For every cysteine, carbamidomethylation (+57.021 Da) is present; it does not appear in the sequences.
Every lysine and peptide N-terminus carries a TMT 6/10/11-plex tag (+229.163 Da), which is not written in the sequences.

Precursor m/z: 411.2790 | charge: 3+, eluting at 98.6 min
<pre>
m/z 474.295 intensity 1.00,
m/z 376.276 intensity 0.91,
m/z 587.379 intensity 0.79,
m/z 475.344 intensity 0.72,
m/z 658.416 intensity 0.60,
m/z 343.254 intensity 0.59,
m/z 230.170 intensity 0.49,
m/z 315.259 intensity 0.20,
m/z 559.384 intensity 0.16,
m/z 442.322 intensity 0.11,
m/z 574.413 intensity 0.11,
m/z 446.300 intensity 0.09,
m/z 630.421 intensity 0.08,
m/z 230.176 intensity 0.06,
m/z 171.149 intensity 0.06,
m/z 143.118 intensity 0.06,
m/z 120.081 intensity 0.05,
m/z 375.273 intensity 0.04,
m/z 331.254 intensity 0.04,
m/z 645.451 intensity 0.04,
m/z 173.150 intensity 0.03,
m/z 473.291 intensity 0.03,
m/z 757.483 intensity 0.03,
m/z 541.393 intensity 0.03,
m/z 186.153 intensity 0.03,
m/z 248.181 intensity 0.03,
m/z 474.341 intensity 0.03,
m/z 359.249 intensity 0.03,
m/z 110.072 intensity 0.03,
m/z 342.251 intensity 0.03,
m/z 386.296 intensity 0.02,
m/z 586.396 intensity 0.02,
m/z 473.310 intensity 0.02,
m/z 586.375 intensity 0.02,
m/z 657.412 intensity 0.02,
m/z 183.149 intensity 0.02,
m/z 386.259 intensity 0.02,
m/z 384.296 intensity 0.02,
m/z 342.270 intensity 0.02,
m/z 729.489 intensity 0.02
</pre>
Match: LMLAVVK - high, 99%
Mods: only the fixed ones | Elemental formula: C52[13C]8H108N10[15N]2O12S | Precursor error: +1.0 ppm | Matched intensity: 87% | Bonds covered: 6 of 6 | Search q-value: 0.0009 | Source protein: Annexin A6 (ANXA6, P08133) | Stretches of unproven order: none
Fragment ions: {"230.170": "cleaved tag", "315.259": "a1", "343.254": "b1", "359.249": "y1-17", "376.276": "y1", "446.300": "a2", "474.295": "b2", "475.344": "y2", "559.384": "a3", "574.413": "y3", "587.379": "b3", "630.421": "a4", "645.451": "y4", "658.416": "b4", "729.489": "a5", "757.483": "b5"}

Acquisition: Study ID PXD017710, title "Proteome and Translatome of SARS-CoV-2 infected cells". The sample material stems from Homo sapiens. Recorded for this sample: run type: fraction series; material: cells; fraction: 8. The digest was prepared with trypsin. Fragmentation: HCD; instrument: Q Exactive HF.